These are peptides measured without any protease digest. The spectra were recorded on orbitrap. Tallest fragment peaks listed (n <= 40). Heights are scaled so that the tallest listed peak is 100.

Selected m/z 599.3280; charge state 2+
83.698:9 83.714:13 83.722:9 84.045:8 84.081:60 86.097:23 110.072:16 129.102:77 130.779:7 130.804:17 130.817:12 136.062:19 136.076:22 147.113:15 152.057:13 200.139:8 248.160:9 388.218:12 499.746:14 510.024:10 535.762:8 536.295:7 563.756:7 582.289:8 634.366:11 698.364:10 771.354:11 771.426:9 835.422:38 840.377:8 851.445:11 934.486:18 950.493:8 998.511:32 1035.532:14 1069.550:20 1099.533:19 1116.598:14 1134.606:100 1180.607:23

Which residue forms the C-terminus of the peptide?
K, that is, lysine.

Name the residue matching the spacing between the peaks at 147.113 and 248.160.
The peaks are 101.047 apart, matching threonine (T) with residue mass 101.048.

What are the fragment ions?
84.045 = imm(Q-NH3); 84.081 = imm(K-NH3); 86.097 = imm(L/I); 129.102 = y_1-H2O; 147.113 = y_1; 200.139 = b_2; 248.160 = y_2; 851.445 = y_8; 950.493 = b_9; 998.511 = y_9; 1069.550 = y_10

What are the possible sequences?
KAFSQSSTLTK - secure

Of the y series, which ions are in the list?
y1, y2, y8, y9 and y10.

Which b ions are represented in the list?
b2 and b9.

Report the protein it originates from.
Zinc finger protein 430 (ZNF430, Q9H8G1), residues 520 to 530.